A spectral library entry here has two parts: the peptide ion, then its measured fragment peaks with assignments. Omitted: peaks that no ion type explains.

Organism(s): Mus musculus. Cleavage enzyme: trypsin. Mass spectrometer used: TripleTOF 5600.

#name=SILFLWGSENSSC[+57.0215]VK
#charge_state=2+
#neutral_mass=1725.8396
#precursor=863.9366
mz|Height|Annotation
147.113|8|y1
173.128|10|a2
201.120|21|b2
314.208|46|b3
374.246|13|ILF internal
406.209|10|y3
461.267|28|b4
493.243|16|y4
556.357|24|b5-H2O
574.364|36|b5
577.250|7|y10^2
580.279|16|y5
633.792|7|y11^2
694.324|17|y6
742.441|15|b6-H2O
760.428|9|b6
763.875|15|y13^2
799.451|6|b7-H2O
817.447|6|b7
823.367|10|y7
892.385|9|y8-H2O
910.406|30|y8
949.417|12|y9-H2O
1015.510|6|b9-H2O
1153.486|100|y10
1266.575|28|y11
1413.622|13|y12
1481.690|8|b13
How sure: 99%

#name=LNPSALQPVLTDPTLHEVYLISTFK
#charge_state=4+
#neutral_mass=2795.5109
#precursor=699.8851
mz|Height|Annotation
228.138|31|b2
294.184|12|y2
482.259|14|y4
483.260|22|b5
526.288|12|PVLTD internal
578.296|9|PTLHE internal
579.320|18|b6-NH3
596.349|32|b6
675.372|7|y11^2
707.382|8|b7-NH3
724.402|44|b7
831.939|11|y14^2
857.132|19|y23^3
871.488|13|y7
882.452|33|y15^2
920.507|16|b9
939.022|29|y16^2
970.547|7|y8
1099.619|12|y9
1236.671|11|y10
1349.747|7|y11
1398.765|22|prec^2
1529.837|8|y13-H2O
1547.840|56|y13
1876.979|38|y16
2073.138|100|y18
How sure: 99%

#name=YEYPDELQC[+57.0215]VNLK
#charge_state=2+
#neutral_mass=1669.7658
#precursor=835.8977
mz|Height|Annotation
136.073|16|Imm-Y
260.196|16|y2
265.122|33|a2
633.339|25|y5
761.388|51|y6
1003.519|27|y8
1215.597|100|y10
1378.673|25|y11
How sure: 99%